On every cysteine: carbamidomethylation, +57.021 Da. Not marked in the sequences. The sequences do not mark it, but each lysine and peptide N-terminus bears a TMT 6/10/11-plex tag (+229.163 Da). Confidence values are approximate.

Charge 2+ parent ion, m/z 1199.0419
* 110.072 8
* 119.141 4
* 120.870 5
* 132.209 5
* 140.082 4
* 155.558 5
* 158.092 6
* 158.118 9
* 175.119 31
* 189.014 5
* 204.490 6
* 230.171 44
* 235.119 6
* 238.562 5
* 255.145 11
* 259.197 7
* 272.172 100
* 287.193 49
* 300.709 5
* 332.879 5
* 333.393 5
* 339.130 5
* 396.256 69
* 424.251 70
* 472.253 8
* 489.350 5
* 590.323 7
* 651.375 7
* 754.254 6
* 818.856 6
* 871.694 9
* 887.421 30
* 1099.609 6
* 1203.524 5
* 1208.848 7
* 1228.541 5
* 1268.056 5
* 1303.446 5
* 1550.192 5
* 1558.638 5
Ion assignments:
272.172: y_2
424.251: b_2
396.256: a_2
287.193: b_1
230.171: intact tag
175.119: y_1
887.421: y_9
255.145: y_2-NH3
110.072: imm(H)
472.253: y_4
590.323: b_4-H2O
259.197: a_1
818.856: b_16-H2O++
235.119: int(HP)
158.092: y_1-NH3
1203.524: y_13
Match: GHPSAGAEEEGGSDGSAAEAEPR
Assignment confidence: 0.90
Alternatives: -
Mods: only the fixed ones | Chemical formula: C93[13C]4H150N29[15N]O41 | Mass error: +0.5 ppm | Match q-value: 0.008 | Protein: Eukaryotic translation initiation factor 3 subunit B (Eif3b, Q8JZQ9) | Taxon: Mus musculus | Precursor neutral mass: 2396.069 Da | Stretches of unproven order: P3-E10, G11-D14, G15-E19, A20-E21

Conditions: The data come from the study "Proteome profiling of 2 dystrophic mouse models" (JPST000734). The material is from Mus musculus. Conditions of this sample: strain: C57BL/6 background; material: tibialis anterior muscle; health: mixed: healthy and Duchenne muscular dystrophy models; time: 80 weeks of age; multiplexed genotypes: wild type, mdx, mdx52 (3 mice each); fraction: IEF fraction 27. Digestion protease: trypsin. Instrument: Q Exactive, HCD.